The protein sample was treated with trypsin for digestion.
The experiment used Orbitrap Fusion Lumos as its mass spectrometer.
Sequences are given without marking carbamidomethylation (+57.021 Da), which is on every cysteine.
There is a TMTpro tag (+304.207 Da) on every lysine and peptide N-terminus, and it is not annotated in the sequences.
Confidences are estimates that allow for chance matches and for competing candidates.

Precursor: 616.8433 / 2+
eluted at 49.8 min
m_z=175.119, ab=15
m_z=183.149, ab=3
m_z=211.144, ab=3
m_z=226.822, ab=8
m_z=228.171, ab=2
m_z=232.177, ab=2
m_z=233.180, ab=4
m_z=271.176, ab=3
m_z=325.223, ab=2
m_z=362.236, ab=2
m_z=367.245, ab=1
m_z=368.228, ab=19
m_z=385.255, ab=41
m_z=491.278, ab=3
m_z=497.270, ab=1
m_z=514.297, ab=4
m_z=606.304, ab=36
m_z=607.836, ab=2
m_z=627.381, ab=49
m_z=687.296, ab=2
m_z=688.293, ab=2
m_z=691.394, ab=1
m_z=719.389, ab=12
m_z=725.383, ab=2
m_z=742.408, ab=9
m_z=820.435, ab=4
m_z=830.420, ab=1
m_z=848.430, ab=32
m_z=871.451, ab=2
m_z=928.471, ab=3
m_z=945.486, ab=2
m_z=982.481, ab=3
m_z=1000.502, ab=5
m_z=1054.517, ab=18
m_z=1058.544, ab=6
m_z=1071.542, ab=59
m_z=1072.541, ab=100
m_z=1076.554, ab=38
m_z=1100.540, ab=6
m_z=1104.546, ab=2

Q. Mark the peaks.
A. y1 175.12 | PL-28 internal 183.15 | PL internal 211.14 | y2-17 271.18 | b1 362.24 | y3-18 367.25 | y3-17 368.23 | y3 385.26 | b2 491.28 | y4-17 497.27 | y4 514.30 | b3 606.30 | precursor-18^2+ 607.84 | y5 627.38 | a4 691.39 | b4 719.39 | y6-17 725.38 | y6 742.41 | a5 820.44 | b5-18 830.42 | b5 848.43 | y7 871.45 | b6 945.49

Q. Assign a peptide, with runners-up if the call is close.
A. GEDIEPLR [0.99]

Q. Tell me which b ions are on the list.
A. b1, b2, b3, b4, b5 and b6.

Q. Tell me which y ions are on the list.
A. y1, y3, y4, y5, y6 and y7.

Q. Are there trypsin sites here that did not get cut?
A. Zero.